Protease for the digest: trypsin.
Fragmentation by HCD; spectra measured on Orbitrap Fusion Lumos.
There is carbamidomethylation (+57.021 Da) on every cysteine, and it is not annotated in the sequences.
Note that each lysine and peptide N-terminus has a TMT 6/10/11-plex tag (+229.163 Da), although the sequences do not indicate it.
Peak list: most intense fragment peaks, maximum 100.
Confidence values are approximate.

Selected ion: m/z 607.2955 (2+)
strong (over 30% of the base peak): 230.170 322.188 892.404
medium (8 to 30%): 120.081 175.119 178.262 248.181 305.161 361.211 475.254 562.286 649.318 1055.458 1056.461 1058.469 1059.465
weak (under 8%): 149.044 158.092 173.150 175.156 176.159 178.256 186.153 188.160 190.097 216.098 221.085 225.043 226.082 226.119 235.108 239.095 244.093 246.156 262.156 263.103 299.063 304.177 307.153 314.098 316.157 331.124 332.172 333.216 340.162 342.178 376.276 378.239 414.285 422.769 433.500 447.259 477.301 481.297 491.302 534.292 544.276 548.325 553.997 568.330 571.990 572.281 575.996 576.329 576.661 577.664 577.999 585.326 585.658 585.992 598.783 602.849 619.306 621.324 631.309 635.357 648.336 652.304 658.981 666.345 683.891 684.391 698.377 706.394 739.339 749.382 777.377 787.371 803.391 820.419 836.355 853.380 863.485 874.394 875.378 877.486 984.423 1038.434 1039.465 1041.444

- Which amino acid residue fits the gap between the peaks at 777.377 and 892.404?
  Observed difference: 115.027. Matching residue: aspartate (D). Residue mass: 115.027.

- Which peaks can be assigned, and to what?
  322.188 -> y2, 892.404 -> b6, 230.170 -> intact tag, 175.119 -> y1, 649.318 -> b4, 120.081 -> F immonium, 305.161 -> y2-NH3, 475.254 -> b2, 361.211 -> b1, 562.286 -> b3, 333.216 -> a1, 777.377 -> b5, 853.380 -> y7, 158.092 -> y1-NH3, 875.378 -> b6-NH3, 749.382 -> a5, 534.292 -> a3, 235.108 -> int. DF-CO, 621.324 -> a4, 598.783 -> parent-NH3++, 739.339 -> y6, 631.309 -> b4-H2O, 836.355 -> y7-NH3, 544.276 -> b3-H2O, 447.259 -> a2, 331.124 -> int. SQD, 652.304 -> y5, 874.394 -> b6-H2O, 304.177 -> y2-H2O, 216.098 -> int. SQ, 263.103 -> int. DF, 1039.465 -> b7, 244.093 -> int. QD

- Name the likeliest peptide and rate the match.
  MNSSQDFR
Match confidence: 99%
Lower-ranked matches: n/a

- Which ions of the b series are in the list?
  b1, b2, b3, b4, b5, b6 and b7.